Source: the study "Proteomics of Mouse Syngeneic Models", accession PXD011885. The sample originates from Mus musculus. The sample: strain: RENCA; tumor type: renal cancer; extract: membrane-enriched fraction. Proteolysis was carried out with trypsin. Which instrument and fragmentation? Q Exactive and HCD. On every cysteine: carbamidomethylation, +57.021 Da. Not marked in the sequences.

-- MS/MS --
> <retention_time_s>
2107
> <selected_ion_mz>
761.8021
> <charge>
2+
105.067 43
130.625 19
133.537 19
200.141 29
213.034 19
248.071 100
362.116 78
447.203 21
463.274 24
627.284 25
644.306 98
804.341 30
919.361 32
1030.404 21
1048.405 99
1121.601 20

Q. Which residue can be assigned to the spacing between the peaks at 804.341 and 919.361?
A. A difference of 115.020 is observed; it matches aspartate (D), residue mass 115.027.

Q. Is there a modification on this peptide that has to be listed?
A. None.

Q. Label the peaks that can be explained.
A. 644.306 y6+, 804.341 y7+ +C, 919.361 y8+ +D, 1048.405 y9+ +E, 248.071 b2+ +SC, 362.116 b3+ +N, 627.284 y6-NH3+, 1030.404 y9-H2O+

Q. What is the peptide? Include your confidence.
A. SCNIEDCPDNNGK
Conf.: 99%

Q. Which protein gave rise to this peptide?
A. A disintegrin and metalloproteinase with thrombospondin motifs 1 (Adamts1, P97857), residues 608 to 620.

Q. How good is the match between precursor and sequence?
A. The calculated m/z equals 761.7985; accordingly, the error equals +4.8 ppm.

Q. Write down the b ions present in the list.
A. b2 and b3.